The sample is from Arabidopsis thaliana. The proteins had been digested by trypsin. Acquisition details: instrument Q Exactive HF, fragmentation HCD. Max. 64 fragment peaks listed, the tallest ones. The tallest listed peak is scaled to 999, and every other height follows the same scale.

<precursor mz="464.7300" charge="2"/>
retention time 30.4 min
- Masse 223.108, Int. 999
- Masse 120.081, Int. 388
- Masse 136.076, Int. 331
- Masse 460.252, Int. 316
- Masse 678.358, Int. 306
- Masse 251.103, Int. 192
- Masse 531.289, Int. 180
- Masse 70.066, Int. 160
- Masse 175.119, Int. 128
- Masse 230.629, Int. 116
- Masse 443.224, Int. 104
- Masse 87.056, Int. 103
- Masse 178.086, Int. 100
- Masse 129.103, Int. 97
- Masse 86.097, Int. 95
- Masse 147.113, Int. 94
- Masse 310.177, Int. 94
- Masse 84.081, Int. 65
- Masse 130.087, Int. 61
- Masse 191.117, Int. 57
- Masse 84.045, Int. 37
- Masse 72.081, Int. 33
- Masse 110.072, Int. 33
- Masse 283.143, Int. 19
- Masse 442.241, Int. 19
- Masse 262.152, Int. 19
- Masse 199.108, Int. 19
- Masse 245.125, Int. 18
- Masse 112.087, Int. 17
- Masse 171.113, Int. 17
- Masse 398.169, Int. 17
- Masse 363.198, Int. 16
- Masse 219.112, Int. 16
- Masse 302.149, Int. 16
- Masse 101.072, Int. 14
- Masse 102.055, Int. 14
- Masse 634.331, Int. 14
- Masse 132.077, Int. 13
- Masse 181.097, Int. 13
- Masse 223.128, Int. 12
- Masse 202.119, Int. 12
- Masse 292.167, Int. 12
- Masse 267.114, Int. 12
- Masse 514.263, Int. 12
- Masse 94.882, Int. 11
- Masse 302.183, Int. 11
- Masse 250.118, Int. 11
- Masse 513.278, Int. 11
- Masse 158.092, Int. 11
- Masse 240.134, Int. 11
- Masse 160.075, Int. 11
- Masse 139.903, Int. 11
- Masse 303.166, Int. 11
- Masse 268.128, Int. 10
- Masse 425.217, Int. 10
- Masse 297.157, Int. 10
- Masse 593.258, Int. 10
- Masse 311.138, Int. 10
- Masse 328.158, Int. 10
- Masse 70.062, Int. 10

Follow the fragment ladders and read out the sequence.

Charge 2+ and m/z 464.7300 put the neutral mass of the precursor at 927.445 Da.

The y-ion series, read from the C-terminus, with a start of 19.018 (water plus a proton):
y1 175.119: +156.101 = R
y2 262.152: +87.033 = S
y3 363.198: +101.046 = T
y4 460.252: +97.054 = P
y5 531.289: +71.037 = A
y6 678.358: +147.069 = F
Going from the last y ion to the whole peptide (MH+): 250.09 = possibly C + F, or S + Y

Starting from a proton (1.007), the b series reads from the N-terminus:
b2 251.103: +250.096 = possibly C + F, or S + Y
b3 398.169: +147.066 = F

Sequence with mass gaps: {250.096}FAPTSR.

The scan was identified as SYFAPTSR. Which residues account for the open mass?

Gap 250.096 -> SY (250.095)
The whole peptide comes to 927.445 Da, against 927.445 measured.

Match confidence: 0.99
Matched peaks: {"70.07": "Imm-P", "112.09": "Imm-R-NH3", "120.08": "Imm-F", "136.08": "Imm-Y", "158.09": "y1-NH3", "171.11": "internal-PT-CO", "175.12": "y1", "181.10": "internal-PT-H2O", "191.12": "internal-FA-CO", "199.11": "internal-PT", "219.11": "internal-FA", "223.11": "a2", "230.63": "y4^2+", "245.13": "y2-NH3", "251.10": "b2", "262.15": "y2", "283.14": "internal-YF-CO", "311.14": "internal-YF", "363.20": "y3", "398.17": "b3", "442.24": "y4-H2O", "443.22": "y4-NH3", "460.25": "y4", "513.28": "y5-H2O", "514.26": "y5-NH3", "531.29": "y5", "678.36": "y6"}